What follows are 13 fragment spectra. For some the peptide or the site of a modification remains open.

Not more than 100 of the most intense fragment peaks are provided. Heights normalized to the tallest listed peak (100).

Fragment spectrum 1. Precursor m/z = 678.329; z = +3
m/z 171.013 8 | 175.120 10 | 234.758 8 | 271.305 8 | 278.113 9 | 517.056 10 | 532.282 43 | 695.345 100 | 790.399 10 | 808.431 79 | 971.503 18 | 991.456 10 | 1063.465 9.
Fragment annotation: 695.345 = y6; 808.431 = y7; 532.282 = y5; 971.503 = y8; 175.120 = y1; 991.456 = b9; 278.113 = YN internal
Suggested sequence: IGSNNDIYNAYLYTNAAR (0.90)

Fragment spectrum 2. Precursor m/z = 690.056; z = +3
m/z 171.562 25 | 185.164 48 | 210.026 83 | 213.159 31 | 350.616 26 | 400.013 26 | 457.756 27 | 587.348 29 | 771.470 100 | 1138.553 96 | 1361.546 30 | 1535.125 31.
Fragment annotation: 771.470 = y7; 185.164 = a2; 213.159 = b2; 587.348 = y5
Suggested sequence: VIVEPTSVEETIAILNNVK (0.60)

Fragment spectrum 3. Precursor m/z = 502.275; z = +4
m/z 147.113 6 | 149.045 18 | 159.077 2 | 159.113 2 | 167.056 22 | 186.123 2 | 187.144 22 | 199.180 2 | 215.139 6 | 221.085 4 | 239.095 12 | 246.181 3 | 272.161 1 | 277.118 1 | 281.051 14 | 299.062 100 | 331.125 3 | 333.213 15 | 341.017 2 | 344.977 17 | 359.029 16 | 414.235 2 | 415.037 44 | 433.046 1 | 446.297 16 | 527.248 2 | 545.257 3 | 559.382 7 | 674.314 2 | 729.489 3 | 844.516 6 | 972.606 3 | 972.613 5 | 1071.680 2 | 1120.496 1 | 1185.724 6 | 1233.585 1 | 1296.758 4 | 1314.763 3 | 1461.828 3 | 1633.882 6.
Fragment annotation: 187.144 = a2; 446.297 = y4; 333.213 = y3; 559.382 = y5; 147.113 = y1; 1185.724 = y11; 1633.882 = y15; 844.516 = y8; 215.139 = b2; 1296.758 = y12-H2O; 972.606 = y9; 246.181 = y2; 729.489 = y7; 545.257 = b6; 1461.828 = y13; 1314.763 = y12; 331.125 = GTGD internal; 527.248 = b6-H2O; 414.235 = KDGL internal; 674.314 = b7-H2O; 1071.680 = y10; 272.161 = b3
Suggested sequence: TLGTGDFENVKDGLLISVK (0.99)

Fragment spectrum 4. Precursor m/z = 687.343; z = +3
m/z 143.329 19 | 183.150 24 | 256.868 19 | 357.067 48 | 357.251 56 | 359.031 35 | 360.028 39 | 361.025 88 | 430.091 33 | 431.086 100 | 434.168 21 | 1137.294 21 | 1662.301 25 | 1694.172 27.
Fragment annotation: 357.251 = y3; 434.168 = b4
Suggested sequence: FGNDFTQNFYQVEIPLK (0.60)

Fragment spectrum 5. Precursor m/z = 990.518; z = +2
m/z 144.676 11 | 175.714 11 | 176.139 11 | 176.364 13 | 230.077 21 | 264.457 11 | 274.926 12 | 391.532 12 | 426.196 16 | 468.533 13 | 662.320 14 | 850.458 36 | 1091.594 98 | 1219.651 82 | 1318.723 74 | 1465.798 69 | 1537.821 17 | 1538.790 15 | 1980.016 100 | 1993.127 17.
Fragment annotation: 1091.594 = y10; 1219.651 = y11; 1318.723 = y12; 1465.798 = y13; 850.458 = y7; 230.077 = b2; 426.196 = b4-H2O; 662.320 = b6
Suggested sequence: NDLTAFVQGAISQQGFKR (0.45); DNLTAFVQGAISQQGFKR (0.45)

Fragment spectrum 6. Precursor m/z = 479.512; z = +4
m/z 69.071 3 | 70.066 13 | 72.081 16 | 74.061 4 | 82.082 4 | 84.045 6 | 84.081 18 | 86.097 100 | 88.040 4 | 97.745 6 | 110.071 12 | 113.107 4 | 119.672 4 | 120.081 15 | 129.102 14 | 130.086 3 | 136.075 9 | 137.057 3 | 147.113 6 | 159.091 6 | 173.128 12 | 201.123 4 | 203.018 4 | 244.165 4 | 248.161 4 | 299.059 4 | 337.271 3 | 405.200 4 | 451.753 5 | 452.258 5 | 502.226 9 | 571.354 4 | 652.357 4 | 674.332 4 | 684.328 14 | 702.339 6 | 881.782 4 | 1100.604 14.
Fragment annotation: 86.097 = L/I immonium; 84.081 = K-NH3 immonium; 1100.604 = y9; 684.328 = b6-H2O; 129.102 = y1-H2O; 70.066 = P immonium; 110.071 = H immonium; 173.128 = LS-CO internal; 502.226 = b4; 136.075 = Y immonium; 84.045 = E-H2O immonium; 147.113 = y1; 702.339 = b6; 452.258 = y7^2 M+1; 451.753 = y7^2; 248.161 = y2; 652.357 = y5; 74.061 = y1^2; 88.040 = a1; 201.123 = LS internal; 130.086 = y1-NH3
Suggested sequence: DRTELSIPTHIYLQTK (0.90)

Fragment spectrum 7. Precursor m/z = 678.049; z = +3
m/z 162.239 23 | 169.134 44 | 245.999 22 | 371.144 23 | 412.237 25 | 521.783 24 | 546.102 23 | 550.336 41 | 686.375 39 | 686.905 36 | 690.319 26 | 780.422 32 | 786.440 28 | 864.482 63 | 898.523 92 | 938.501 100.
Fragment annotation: 938.501 = y8; 898.523 = b8; 550.336 = y4; 780.422 = y6
Suggested sequence: IVVKTEDLPVGTTEIVYR (0.60)

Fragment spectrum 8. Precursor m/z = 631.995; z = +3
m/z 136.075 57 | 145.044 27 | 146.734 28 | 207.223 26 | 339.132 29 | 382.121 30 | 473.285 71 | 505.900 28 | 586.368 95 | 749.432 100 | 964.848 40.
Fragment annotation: 749.432 = y6; 586.368 = y5; 473.285 = y4; 136.075 = Y immonium
Suggested sequence: FAESLQPDGSLYIANLR (0.60)

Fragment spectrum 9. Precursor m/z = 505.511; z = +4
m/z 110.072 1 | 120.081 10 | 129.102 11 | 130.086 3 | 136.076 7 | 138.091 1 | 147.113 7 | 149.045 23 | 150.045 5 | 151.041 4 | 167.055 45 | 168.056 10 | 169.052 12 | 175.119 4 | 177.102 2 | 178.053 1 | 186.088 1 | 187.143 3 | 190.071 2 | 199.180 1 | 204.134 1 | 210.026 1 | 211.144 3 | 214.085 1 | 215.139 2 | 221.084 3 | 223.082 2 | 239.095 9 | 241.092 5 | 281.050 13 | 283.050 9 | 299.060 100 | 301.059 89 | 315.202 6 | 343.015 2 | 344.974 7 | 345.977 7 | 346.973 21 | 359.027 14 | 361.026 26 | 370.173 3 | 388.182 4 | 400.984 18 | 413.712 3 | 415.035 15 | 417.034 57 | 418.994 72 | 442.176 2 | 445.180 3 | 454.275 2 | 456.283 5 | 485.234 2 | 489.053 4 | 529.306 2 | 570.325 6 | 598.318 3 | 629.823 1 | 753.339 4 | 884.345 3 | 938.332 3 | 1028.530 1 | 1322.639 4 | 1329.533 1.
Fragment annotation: 129.102 = y1-H2O; 120.081 = F immonium; 147.113 = y1; 315.202 = y3; 570.325 = a6; 388.182 = b4; 1322.639 = y11; 598.318 = b6; 130.086 = y1-NH3; 370.173 = b4-H2O; 485.234 = b5; 1028.530 = y9
Suggested sequence: SGKDPLVFM[Oxidation]NEKDVQPAK (0.90)

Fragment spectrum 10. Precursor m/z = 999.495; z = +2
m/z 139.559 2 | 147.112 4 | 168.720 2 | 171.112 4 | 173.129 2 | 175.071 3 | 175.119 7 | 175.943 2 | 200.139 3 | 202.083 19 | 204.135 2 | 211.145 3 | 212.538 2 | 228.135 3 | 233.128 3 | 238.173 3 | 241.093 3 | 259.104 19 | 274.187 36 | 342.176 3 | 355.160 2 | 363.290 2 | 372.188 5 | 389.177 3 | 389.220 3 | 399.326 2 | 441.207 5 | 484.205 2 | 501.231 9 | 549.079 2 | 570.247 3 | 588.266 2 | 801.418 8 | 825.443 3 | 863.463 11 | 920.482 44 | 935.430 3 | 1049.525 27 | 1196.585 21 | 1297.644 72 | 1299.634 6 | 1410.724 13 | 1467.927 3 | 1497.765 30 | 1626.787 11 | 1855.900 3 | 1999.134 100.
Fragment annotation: 1297.644 = y11; 920.482 = y8; 274.187 = y2; 1497.765 = y13; 1049.525 = y9; 1196.585 = y10; 202.083 = b2; 259.104 = b3; 1410.724 = y12; 1626.787 = y14; 863.463 = y7; 501.231 = b5; 175.119 = y1; 372.188 = b4; 171.112 = GL internal; 570.247 = b6-H2O; 389.220 = y3; 241.093 = b3-H2O; 355.160 = b4-NH3; 484.205 = b5-NH3; 588.266 = b6
Suggested sequence: NSGLESITFEGPTYIDVR (0.99)

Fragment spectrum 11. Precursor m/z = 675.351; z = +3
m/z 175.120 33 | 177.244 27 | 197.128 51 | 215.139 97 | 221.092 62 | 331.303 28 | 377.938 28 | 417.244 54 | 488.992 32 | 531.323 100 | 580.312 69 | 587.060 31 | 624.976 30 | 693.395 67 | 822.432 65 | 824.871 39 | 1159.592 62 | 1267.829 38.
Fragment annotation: 215.139 = a2; 580.312 = y4; 693.395 = y5; 822.432 = y6; 417.244 = y3; 175.120 = y1
Suggested sequence: ELSGM[Oxidation]QKGELLELYIER (0.90)

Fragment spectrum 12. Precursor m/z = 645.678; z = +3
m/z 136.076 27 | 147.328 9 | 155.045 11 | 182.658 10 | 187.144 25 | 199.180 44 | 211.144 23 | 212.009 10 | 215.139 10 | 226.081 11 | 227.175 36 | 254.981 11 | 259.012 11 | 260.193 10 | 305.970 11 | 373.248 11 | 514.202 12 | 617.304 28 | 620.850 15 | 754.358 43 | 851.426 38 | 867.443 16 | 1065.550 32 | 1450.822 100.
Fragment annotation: 1450.822 = y14; 754.358 = y8; 617.304 = y7; 867.443 = y9; 620.850 = y12^2; 155.045 = b2-NH3
Suggested sequence: GNQNAPLILFLHGGPGSSR (0.90)

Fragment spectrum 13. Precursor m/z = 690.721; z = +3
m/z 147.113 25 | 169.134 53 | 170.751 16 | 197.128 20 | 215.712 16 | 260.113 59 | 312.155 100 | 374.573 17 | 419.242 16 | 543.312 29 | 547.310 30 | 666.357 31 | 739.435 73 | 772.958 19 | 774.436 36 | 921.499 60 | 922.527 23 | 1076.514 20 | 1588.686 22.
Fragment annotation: 312.155 = DVP internal; 739.435 = b7; 921.499 = y8; 169.134 = VP-CO internal; 774.436 = y7; 666.357 = y12^2; 547.310 = y5; 543.312 = b5; 147.113 = y1; 197.128 = VP internal
Suggested sequence: VKTDVPVPVDVFNIADITK (0.90)

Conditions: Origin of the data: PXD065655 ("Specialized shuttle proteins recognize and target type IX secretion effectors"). The analysed material came from Flavobacterium johnsoniae. The enzyme used for digestion was trypsin. Which instrument? Q Exactive Plus. Note that fragments of known charge are reported as if singly charged.